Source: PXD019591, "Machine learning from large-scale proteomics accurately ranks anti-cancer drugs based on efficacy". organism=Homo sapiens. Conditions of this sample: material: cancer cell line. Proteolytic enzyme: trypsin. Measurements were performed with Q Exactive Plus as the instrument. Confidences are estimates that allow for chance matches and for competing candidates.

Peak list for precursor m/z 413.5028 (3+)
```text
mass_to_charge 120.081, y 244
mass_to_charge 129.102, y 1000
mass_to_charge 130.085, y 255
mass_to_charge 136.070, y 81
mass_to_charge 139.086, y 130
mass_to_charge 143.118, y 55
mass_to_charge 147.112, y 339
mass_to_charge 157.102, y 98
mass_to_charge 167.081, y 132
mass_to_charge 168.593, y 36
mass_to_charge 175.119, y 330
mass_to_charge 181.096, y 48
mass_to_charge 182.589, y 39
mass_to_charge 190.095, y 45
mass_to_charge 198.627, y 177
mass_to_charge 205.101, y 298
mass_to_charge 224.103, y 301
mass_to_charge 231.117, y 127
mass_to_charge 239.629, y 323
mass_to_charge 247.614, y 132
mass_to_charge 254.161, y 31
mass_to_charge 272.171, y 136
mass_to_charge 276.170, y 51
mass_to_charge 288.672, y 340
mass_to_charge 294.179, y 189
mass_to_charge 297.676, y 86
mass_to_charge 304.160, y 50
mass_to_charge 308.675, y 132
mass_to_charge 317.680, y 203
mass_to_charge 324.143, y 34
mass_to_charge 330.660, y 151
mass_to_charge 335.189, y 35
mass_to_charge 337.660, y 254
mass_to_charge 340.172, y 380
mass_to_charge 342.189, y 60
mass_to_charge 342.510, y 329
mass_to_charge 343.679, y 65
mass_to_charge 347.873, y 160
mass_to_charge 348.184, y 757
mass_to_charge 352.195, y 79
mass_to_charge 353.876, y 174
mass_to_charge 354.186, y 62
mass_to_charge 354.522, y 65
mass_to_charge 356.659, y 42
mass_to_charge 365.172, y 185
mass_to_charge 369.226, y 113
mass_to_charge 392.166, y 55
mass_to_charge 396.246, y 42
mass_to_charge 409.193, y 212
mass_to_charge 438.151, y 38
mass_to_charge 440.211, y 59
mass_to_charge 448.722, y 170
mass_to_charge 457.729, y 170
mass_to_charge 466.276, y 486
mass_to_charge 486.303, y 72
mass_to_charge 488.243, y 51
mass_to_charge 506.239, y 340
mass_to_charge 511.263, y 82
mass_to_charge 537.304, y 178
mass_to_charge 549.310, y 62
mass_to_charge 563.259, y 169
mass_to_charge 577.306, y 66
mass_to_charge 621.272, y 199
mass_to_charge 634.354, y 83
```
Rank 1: RS(ph)NS(ph)PDKFK [fairly high]
Mods: phosphorylation on S2 and phosphorylation on S4; Chemical formula: C46H77N15O21P2; Calculated monoisotopic mass: 1237.4894 Da; Error: -2.3 ppm; Measured neutral mass: 1237.487 Da; Residues the ladder does not order: R1-N3, D6-K7
Labelled peaks: 147.112: y1 +K; 294.179: y2 +F; 537.304: y4 +DK; 634.354: y5 +P; 317.680: y5++; 438.151: b3 +RS(ph)N; 129.102: y1-H2O; 130.085: y1-NH3; 276.170: y2-H2O; 308.675: y5-H2O++; 352.195: y6-H3PO4++; 340.172: b3-H3PO4; 120.081: F immonium